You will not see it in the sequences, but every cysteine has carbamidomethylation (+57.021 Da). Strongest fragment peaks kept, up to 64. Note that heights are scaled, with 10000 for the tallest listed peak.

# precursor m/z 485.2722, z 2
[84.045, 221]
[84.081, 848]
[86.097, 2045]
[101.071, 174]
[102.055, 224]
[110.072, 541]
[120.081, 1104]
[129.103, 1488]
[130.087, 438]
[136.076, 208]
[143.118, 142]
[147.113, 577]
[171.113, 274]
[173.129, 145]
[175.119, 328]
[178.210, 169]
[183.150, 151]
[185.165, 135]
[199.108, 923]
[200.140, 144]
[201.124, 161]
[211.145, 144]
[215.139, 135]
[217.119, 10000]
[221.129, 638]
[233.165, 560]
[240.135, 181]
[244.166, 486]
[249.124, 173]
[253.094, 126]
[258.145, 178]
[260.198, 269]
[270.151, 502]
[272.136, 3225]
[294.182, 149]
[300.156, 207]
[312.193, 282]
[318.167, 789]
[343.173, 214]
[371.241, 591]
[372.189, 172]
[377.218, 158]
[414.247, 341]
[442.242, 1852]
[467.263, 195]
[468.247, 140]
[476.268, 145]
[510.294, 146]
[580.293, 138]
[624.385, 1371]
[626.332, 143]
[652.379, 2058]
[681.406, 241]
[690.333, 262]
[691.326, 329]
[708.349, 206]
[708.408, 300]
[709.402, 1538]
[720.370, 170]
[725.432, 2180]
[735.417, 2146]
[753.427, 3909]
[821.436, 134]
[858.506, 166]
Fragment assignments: 217.119 [y2]; 318.167 [y3]; 272.136 [b2]; 343.173 [b3]; 442.242 [b4]; 270.151 [b5++]; 652.379 [b6]; 753.427 [b7]; 377.218 [b7++]; 102.055 [y1-H2O]; 199.108 [y2-H2O]; 300.156 [y3-H2O]; 510.294 [y5-H2O]; 735.417 [b7-H2O]; 414.247 [a4]; 624.385 [a6]; 725.432 [a7]; 476.268 [precursor-H2O++]; 143.118 [internal AV-CO]; 171.113 [internal AV]; 183.150 [internal PI-CO]; 211.145 [internal PI]; 215.139 [internal IT]; 294.182 [internal PIT-H2O]; 312.193 [internal PIT]; 86.097 [imm(L/I)]
Match: RN(+0.98)AVPITPT
Posterior probability: 99%
Modified residues: deamidation on N2; Mass error: +0.8 ppm; Explained intensity: 71%; Bond coverage: 6 of 8; Precursor neutral mass: 968.530 Da; Order taken from the database: R1-N2, P8-T9

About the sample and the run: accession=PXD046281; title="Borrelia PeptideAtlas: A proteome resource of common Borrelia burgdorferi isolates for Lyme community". The specimen is from Borreliella burgdorferi. Sample details: run type: fraction series; strain: B31-5A4; extract: total proteome, high pH reversed-phase fractionation; fraction: fraction 10.